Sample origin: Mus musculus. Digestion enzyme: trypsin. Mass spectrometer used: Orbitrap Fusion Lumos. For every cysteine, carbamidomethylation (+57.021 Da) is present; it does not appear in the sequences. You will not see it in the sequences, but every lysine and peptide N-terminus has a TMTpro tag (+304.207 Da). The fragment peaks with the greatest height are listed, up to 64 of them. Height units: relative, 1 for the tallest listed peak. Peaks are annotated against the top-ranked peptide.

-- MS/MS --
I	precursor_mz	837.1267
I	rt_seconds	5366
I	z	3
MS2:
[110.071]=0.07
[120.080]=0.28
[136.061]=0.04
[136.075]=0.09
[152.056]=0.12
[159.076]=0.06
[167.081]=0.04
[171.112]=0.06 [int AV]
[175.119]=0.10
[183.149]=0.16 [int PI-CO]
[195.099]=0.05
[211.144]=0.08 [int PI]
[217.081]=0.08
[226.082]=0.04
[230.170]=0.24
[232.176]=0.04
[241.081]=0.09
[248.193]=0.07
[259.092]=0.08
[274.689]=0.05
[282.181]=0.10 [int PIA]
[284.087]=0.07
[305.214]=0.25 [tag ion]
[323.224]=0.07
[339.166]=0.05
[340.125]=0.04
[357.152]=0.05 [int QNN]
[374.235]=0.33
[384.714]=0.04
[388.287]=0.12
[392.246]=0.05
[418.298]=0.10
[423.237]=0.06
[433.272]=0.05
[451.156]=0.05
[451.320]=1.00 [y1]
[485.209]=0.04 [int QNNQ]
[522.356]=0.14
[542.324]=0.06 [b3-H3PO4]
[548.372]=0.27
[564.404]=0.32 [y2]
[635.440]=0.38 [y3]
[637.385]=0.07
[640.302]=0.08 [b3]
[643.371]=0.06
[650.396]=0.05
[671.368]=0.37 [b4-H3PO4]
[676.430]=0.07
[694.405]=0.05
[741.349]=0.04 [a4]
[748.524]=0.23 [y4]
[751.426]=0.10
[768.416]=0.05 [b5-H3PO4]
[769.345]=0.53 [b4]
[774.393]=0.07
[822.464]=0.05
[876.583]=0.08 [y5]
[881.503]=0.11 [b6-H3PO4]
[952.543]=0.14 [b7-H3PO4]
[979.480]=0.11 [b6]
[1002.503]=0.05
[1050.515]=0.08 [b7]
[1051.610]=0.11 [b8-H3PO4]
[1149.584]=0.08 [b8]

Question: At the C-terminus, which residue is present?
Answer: Lysine, i.e. K.

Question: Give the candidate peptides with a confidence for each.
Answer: S[Phospho]PAEPIAVQNNQQLALK
Confidence: 99%
Other candidates: none in contention

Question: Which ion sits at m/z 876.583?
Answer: At m/z 876.583 the ion is y5, which denotes the last 5 residues (QLALK), charge 1+.

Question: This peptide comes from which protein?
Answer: Integrator complex subunit 7 (Ints7, Q7TQK1), residues 814 to 830.

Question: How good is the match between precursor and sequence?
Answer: Theoretical m/z 837.1272; mass error -0.6 ppm.